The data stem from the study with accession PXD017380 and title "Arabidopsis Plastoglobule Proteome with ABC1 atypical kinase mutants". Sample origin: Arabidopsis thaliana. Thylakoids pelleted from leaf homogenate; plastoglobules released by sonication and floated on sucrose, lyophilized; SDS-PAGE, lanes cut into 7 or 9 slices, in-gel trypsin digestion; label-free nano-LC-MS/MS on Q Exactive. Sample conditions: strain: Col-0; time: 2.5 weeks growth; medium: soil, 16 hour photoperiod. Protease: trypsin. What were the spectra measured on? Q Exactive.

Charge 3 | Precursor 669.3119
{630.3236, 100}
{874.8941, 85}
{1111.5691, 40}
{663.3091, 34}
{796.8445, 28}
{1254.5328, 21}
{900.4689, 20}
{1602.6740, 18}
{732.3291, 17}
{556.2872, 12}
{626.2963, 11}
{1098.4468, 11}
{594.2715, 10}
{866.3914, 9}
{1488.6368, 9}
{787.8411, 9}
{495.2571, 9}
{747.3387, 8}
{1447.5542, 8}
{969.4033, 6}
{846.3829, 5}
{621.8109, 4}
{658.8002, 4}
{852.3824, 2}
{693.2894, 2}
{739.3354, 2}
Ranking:
1. EKGVEFEYREEDFSNK (confident, 99%)
Mods: none | Elemental formula: C88H128N22O32 | Calculated monoisotopic mass: 2004.9065 Da | Mass error: +3.7 ppm | Bonds covered: 9 of 15 | Order taken from the database: Y8-E10, E11-D12, F13-K16
Labelled peaks:
mz,ion
495.2571,y4
739.3354,y6
594.2715,y9²⁺
658.8002,y10²⁺
732.3291,y11²⁺
796.8445,y12²⁺
846.3829,y13²⁺
874.8941,y14²⁺
626.2963,y15³⁺
787.8411,y12-H2O²⁺
747.3387,b12-H2O²⁺
663.3091,p-H2O³⁺